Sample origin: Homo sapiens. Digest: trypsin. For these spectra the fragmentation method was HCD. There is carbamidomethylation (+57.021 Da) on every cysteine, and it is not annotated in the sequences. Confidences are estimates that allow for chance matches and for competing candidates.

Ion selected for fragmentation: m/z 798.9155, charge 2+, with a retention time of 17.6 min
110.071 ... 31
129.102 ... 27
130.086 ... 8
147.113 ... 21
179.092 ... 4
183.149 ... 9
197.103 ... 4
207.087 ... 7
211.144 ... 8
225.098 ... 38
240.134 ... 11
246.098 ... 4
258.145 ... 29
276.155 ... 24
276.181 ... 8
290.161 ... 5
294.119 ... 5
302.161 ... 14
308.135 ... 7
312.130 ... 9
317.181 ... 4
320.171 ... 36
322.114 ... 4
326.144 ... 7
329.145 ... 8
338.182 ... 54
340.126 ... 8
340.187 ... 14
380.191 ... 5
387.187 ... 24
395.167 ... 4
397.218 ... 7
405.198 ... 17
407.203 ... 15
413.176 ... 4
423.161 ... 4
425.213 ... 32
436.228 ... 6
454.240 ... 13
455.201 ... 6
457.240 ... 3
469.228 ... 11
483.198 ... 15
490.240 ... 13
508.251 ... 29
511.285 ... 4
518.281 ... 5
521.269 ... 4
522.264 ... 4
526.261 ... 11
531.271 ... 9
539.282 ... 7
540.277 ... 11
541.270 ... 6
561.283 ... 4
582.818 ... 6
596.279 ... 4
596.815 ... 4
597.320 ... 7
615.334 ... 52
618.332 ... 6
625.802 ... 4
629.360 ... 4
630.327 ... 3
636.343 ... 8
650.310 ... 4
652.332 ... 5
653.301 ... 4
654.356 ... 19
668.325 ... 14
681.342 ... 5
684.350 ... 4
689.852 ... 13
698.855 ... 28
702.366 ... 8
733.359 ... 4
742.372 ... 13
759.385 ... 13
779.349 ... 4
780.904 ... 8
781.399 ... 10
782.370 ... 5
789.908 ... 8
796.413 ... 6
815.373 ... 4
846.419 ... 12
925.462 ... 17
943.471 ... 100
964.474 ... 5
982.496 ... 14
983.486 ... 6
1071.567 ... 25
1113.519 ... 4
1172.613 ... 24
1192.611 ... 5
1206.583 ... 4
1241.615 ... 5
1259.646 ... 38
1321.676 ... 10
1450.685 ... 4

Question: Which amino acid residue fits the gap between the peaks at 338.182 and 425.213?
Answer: The peaks are 87.031 apart, matching serine (S) with residue mass 87.032.

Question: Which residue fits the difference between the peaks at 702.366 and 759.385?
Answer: The two peaks differ by 57.019; this matches glycine (G), residue mass 57.021.

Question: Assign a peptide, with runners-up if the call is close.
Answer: {"LSHSTKPSGSPLEEK": "99%"}

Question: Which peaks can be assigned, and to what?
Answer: [(110.071, "imm H"), (129.102, "y1-18"), (130.086, "y1-17"), (147.113, "y1"), (183.149, "internal-PL-28"), (197.103, "internal-SH-28"), (207.087, "internal-SH-18"), (211.144, "internal-PL"), (225.098, "internal-SH"), (258.145, "y2-18"), (276.155, "y2"), (294.119, "internal-SHS-18"), (308.135, "internal-HST-18"), (312.130, "internal-SHS"), (317.181, "internal-STK"), (320.171, "b3-18"), (326.144, "internal-HST"), (329.145, "internal-PSGS"), (338.182, "b3"), (340.187, "internal-PLE"), (387.187, "y3-18"), (397.218, "a4"), (405.198, "y3"), (407.203, "b4-18"), (413.176, "internal-SHST"), (425.213, "b4"), (454.240, "internal-HSTK"), (469.228, "internal-PLEE"), (508.251, "b5-18"), (518.281, "y4"), (526.261, "b5"), (531.271, "b11-18^2"), (539.282, "internal-PSGSPL"), (540.277, "b11^2"), (596.815, "b12^2"), (597.320, "y5-18"), (615.334, "y5"), (630.327, "y12^2"), (636.343, "b6-18"), (652.332, "b13-18^2"), (654.356, "b6"), (684.350, "y6-18"), (689.852, "y13-18^2"), (698.855, "y13^2"), (702.366, "y6"), (742.372, "y14^2"), (759.385, "y7"), (789.908, "parent-18^2"), (846.419, "y8"), (925.462, "y9-18"), (943.471, "y9"), (982.496, "b10"), (1071.567, "y10"), (1172.613, "y11"), (1259.646, "y12"), (1321.676, "b13")]

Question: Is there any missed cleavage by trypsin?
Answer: Zero missed sites.